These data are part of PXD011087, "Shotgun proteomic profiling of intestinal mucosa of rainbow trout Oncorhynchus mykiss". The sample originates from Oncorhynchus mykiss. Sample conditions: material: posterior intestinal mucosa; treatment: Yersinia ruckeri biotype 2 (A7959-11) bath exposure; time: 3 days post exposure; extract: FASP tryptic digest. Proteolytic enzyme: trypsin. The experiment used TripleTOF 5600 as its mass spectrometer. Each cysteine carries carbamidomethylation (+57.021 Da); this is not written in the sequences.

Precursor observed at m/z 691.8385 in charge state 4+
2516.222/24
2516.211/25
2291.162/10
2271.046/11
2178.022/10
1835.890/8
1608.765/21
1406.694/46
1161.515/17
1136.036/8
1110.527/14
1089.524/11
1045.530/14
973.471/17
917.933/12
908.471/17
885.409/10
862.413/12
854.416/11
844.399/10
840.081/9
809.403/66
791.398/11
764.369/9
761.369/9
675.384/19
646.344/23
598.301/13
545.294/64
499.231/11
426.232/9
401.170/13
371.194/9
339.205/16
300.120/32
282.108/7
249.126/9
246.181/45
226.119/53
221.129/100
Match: TFPQLSQQGAYHPYTHVYTPSDVK
Confidence: 0.90
Could also be: none
Modifications: none
Explained intensity: 76%
Cleavages seen: 11 of 23
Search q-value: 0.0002
Measured neutral mass: 2763.325 Da
Peak labels:
- a2, 221.129
- int(PQ), 226.119
- y2, 246.181
- b2, 249.126
- int(PSD-H2O), 282.108
- int(PSD), 300.120
- int(PQL), 339.205
- int(TPSD), 401.170
- int(PQLS), 426.232
- int(HPYT), 499.231
- y5, 545.294
- int(PYTHV), 598.301
- y6, 646.344
- y20^3+, 764.369
- y7-H2O, 791.398
- y7, 809.403
- y8, 908.471
- y16^2+, 917.933
- y9, 1045.530
- y19^2+, 1089.524
- b19^2+, 1110.527
- y12, 1406.694
- y19, 2178.022
- y22, 2516.222